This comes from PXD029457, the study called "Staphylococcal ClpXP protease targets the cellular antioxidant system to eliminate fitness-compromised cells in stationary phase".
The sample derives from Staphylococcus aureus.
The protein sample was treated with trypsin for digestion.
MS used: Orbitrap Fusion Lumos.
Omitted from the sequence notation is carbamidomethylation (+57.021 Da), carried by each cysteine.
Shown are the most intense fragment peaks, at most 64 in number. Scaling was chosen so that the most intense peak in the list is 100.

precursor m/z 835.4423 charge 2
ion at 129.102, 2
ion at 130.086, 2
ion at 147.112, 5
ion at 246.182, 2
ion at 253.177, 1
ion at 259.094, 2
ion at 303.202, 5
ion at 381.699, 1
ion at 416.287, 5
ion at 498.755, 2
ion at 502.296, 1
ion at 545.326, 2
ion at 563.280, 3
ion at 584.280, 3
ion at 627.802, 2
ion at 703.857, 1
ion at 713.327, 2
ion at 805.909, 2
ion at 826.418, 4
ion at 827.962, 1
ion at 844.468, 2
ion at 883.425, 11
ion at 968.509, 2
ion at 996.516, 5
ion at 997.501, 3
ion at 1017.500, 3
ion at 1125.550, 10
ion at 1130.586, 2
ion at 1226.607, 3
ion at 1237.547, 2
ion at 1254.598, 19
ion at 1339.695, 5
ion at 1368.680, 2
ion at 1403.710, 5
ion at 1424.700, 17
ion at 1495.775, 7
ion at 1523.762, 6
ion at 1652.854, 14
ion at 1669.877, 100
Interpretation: RPNTDELGLEELGVK
Chance of being right: 0.99
Mass error: +1.1 ppm
Explained intensity: 84%
Cleavages seen: 10 of 14
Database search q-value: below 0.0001
Order not fixed by the main ion series: R1-D5
Annotated peaks: y1-H2O at 129.10 | y1-NH3 at 130.09 | y1 at 147.11 | y2 at 246.18 | internal EE at 259.09 | y3 at 303.20 | y4 at 416.29 | b9²⁺ at 498.76 | y5 at 545.33 | b10²⁺ at 563.28 | b5 at 584.28 | b11²⁺ at 627.80 | b13-H2O²⁺ at 703.86 | b6 at 713.33 | b7 at 826.42 | y8 at 844.47 | b8 at 883.43 | a9 at 968.51 | b9 at 996.52 | b10 at 1125.55 | a11 at 1226.61 | b11 at 1254.60 | b13 at 1424.70 | y14-H2O at 1495.78 | b14 at 1523.76 | parent at 1669.88